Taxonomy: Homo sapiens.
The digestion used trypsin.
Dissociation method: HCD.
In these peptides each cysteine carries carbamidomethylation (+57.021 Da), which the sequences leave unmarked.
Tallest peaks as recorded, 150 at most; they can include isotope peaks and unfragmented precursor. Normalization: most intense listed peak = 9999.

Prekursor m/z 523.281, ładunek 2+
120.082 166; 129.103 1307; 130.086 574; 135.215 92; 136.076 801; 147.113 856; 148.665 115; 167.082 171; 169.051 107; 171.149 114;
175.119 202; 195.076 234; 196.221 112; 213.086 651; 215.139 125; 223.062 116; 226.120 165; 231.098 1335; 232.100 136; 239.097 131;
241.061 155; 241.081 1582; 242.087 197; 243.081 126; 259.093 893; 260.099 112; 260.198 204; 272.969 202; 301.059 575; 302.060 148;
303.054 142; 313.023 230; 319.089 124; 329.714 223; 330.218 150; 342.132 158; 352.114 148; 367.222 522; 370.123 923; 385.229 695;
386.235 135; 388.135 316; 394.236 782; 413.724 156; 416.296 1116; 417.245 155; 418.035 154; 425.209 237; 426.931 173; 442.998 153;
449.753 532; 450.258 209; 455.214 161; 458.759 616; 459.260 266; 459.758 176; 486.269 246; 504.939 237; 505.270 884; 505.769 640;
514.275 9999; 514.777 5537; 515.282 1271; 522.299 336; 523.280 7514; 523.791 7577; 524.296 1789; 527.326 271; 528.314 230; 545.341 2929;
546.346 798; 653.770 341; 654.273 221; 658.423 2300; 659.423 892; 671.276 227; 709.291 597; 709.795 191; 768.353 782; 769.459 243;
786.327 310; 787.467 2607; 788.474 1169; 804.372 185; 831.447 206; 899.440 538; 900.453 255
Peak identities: {"147.11": "y(1)", "260.20": "y(2)", "416.30": "y(3)", "545.34": "y(4)", "658.42": "y(5)", "329.71": "y(5)++", "787.47": "y(6)", "394.24": "y(6)++", "458.76": "y(7)++", "259.09": "b(2)", "388.14": "b(3)", "899.44": "b(7)", "129.10": "y(1)-H2O", "130.09": "y(1)-NH3", "527.33": "y(4)-H2O", "528.31": "y(4)-NH3", "769.46": "y(6)-H2O", "385.23": "y(6)-H2O++", "449.75": "y(7)-H2O++", "241.08": "b(2)-H2O", "370.12": "b(3)-H2O", "768.35": "b(6)-H2O", "231.10": "a(2)", "514.28": "parent-H2O++", "523.28": "parent++", "232.10": "a(2) M+1", "242.09": "b(2)-H2O M+1", "260.10": "b(2) M+1", "330.22": "y(5)++ M+1", "450.26": "y(7)-H2O++ M+1", "459.26": "y(7)++ M+1", "459.76": "y(7)++ M+2", "514.78": "parent-H2O++ M+1", "515.28": "parent-H2O++ M+2", "546.35": "y(4) M+1", "659.42": "y(5) M+1", "788.47": "y(6) M+1"}
Assignment: EEEIERLK (0.98)
Mods: none | Order taken from the database: none